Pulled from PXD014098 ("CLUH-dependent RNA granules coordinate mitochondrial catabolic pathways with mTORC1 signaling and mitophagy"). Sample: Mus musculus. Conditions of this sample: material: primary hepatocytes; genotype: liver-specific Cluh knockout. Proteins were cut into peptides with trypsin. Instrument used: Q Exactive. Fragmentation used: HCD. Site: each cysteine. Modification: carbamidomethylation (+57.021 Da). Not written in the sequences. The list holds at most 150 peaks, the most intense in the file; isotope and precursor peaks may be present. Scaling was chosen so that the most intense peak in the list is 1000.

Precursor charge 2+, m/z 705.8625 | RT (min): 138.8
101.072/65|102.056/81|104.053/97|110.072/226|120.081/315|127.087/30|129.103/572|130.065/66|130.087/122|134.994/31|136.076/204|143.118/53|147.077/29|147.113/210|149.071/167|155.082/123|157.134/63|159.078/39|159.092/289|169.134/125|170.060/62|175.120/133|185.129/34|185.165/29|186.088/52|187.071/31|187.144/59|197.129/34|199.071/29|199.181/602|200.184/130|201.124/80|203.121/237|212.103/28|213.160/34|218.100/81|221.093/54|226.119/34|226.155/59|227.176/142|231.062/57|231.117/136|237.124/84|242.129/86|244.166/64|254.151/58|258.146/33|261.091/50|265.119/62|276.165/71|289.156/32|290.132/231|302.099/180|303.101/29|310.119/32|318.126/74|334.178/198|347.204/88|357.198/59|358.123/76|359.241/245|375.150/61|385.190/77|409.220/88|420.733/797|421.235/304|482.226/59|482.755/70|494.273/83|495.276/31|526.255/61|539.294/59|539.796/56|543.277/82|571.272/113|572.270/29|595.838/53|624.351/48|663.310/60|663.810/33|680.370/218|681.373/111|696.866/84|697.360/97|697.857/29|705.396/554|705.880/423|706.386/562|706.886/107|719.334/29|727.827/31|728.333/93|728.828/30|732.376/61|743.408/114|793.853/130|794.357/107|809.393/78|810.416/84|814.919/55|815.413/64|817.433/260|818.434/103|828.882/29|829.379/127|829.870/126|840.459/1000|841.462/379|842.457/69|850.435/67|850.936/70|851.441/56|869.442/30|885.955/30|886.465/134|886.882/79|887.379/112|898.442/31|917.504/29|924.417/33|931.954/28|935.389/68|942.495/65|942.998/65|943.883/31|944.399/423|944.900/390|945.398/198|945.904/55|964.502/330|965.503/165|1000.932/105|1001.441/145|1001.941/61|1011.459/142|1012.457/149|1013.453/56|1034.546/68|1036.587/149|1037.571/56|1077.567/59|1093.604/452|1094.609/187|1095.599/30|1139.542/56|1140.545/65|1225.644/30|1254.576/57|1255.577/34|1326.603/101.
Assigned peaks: 359.241 y3, 743.408 y7, 840.459 y8, 420.733 y8++, 1036.587 y10, 1093.604 y11, 318.126 b2, 375.150 b3, 571.272 b5, 290.132 a2, 543.277 a5, 696.866 precursor-H2O++, 697.360 precursor-NH3++, 254.151 internal GPV, 385.190 internal MGPV, 482.226 internal PPTAN(+0.98), 104.053 imm M, 159.092 imm W, 421.235 y8++ 13C, 572.270 b5 13C, 697.857 precursor-NH3++ 13C, 841.462 y8 13C, 1094.609 y11 13C
Sequence: WMGPVPPTAN(+0.98)ARL (toss-up, 40%)
Measured neutral mass: 1409.710 Da